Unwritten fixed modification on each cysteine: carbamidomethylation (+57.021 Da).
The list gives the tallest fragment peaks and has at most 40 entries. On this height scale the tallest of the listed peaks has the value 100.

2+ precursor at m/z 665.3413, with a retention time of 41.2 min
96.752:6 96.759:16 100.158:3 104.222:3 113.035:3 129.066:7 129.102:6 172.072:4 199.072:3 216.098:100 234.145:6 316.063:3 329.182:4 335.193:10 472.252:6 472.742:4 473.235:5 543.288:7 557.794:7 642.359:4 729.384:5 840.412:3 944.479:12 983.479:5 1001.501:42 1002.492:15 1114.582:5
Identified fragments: 234.15 is y2, 335.19 is y3, 472.25 is y4, 543.29 is y5, 642.36 is y6, 729.38 is y7, 944.48 is y9, 472.74 is y9^2, 1001.50 is y10, 1114.58 is y11, 557.79 is y11^2, 216.10 is b2, 329.18 is b3, 473.24 is b5, 129.10 is y1-H2O, 199.07 is b2-NH3, 840.41 is b9-H2O
Candidate: TNIGSQSVAHTSK (confident)
Molecular formula: C54H92N18O21; Monoisotopic mass: 1328.6684 Da; Explained intensity: 78%; Backbone bonds with an ion: 10 of 12; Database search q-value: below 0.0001; Source protein: G-protein coupled receptors family 2 profile 2 domain-containing protein (TRIADDRAFT_57516, B3RZN3); Order not fixed by the main ion series: T1-N2, S12-K13

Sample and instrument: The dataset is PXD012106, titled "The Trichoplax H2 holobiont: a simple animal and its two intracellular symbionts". Origin (species): Trichoplax sp. H2. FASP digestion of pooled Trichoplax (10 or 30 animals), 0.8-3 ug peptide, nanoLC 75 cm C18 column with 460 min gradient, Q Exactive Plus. Enzymatic digestion was performed using trypsin. Fragmented using HCD.